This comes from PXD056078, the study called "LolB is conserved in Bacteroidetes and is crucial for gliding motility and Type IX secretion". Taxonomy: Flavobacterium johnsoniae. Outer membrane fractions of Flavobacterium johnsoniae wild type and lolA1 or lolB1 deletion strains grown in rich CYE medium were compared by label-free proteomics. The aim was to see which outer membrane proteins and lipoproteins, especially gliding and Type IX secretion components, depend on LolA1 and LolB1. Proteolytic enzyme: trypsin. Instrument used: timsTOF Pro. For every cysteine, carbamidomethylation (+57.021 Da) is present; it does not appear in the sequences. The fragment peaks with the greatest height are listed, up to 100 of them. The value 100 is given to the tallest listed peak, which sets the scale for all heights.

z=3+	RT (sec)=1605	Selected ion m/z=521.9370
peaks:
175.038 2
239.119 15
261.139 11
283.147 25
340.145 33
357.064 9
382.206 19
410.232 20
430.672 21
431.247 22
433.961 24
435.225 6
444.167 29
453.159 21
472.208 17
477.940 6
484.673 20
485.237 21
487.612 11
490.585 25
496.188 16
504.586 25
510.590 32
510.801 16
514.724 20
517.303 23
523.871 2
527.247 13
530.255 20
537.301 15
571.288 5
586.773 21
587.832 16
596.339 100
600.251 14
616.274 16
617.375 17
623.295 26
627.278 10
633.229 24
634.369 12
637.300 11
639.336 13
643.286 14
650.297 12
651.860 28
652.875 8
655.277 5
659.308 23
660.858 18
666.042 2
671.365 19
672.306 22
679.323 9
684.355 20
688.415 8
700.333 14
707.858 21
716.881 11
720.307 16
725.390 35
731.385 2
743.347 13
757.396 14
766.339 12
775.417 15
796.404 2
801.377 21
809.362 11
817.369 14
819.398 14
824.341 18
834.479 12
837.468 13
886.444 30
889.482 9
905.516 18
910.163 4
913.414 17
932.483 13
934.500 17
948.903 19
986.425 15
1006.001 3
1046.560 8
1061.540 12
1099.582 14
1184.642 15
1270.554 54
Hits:
1) NEETGKAEANIFIK (highly likely, 90%)
Chemical formula: C68H110N18O24; Cleavages seen: 6 of 13; Protein match: TonB-dependent Receptor Plug Domain (SAMN05444388_101504, A0A1M5GPF1); Position in protein: 174-187; Neutral mass: 1562.789 Da; Residues the ladder does not order: T4-G5, E8-K14
What each peak is:
| m/z | ion |
|---|---|
| 834.479 | y7 |
| 905.516 | y8 |
| 517.303 | y9^2+ |
| 596.339 | y11^2+ |
| 660.858 | y12^2+ |
| 725.390 | y13^2+ |
| 659.308 | b6 |
| 617.375 | y5-NH3 |
| 688.415 | y6-NH3 |
| 537.301 | y10-NH3^2+ |
| 587.832 | y11-NH3^2+ |
| 651.860 | y12-H2O^2+ |
| 716.881 | y13-NH3^2+ |
| 913.414 | b9-NH3 |
| 700.333 | b13-H2O^2+ |